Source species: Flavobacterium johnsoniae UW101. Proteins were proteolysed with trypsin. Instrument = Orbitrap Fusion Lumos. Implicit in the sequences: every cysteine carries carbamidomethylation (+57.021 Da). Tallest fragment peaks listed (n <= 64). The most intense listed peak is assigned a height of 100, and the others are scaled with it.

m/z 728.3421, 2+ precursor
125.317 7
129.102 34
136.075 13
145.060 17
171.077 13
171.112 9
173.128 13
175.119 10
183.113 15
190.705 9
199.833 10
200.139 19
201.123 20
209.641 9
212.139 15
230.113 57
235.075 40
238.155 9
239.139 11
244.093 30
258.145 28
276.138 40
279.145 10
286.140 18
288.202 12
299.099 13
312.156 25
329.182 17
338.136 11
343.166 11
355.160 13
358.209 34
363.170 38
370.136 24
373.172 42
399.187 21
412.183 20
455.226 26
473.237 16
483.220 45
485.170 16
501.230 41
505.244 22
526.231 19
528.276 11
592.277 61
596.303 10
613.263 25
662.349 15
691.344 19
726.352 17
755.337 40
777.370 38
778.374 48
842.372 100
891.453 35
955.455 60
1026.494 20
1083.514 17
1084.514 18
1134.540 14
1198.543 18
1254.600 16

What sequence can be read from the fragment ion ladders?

The neutral mass is 1454.670 Da for the 2+ precursor at m/z 728.3421.

y fragments, read from the C-terminus, starting with one water and one proton (19.018):
y2 230.113: +211.095 = a gap that fits N + P (order open)
y3 358.209: +128.096 = K
y4 505.244: +147.035 = M(+15.99)
y5 592.277: +87.033 = S
y6 755.337: +163.060 = Y
y7 842.372: +87.035 = S
y8 955.455: +113.083 = L/I
y9 1026.494: +71.039 = A
y10 1083.514: +57.020 = G
y11 1198.543: +115.029 = D
Remaining mass between the last y ion and MH+: 257.13 = a gap that fits A + W, or E + K, or R + T (order open)

b ions: N-terminus first, starting mass one proton (1.007):
b2 145.060: +144.053 = a gap that fits G + S (order open)
b3 258.145: +113.085 = L/I
b4 373.172: +115.027 = D
b 501.230: +128.058 = a gap that fits Q, or A + G (order open)

Sequence with mass gaps: {144.053}LDGALSYSM(+15.99)K{211.095}. I and L are not distinguished.

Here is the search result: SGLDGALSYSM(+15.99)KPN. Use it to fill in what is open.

144.053 = SG (calculated 144.053)
211.095 = PN (calculated 211.096)
Whole peptide: calculated 1454.671 Da, measured 1454.670.

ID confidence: 99%
Matched peaks: imm. Y 136.075, b(2) 145.060, internal GL 171.112, internal LS-CO 173.128, internal LS-H2O 183.113, internal LS 201.123, y(2) 230.113, internal SM(+15.99) 235.075, internal DGA 244.093, b(3) 258.145, internal M(+15.99)K 276.138, internal GLD 286.140, internal GALS 329.182, internal SYS 338.136, b(4)-H2O 355.160, y(3) 358.209, internal SM(+15.99)K 363.170, b(4) 373.172, b(5)-H2O 412.183, a(6) 473.237, b(6)-H2O 483.220, internal SYSM(+15.99) 485.170, b(6) 501.230, y(4) 505.244, internal YSM(+15.99)K 526.231, y(5)-CH4SO 528.276, y(5) 592.277, b(7)-H2O 596.303, y(6)-CH4SO 691.344, y(6) 755.337, y(7)-CH4SO 778.374, y(7) 842.372, y(8)-CH4SO 891.453, y(8) 955.455, y(9) 1026.494, y(10) 1083.514, y(10) iso1 1084.514, y(11)-CH4SO 1134.540, y(11) 1198.543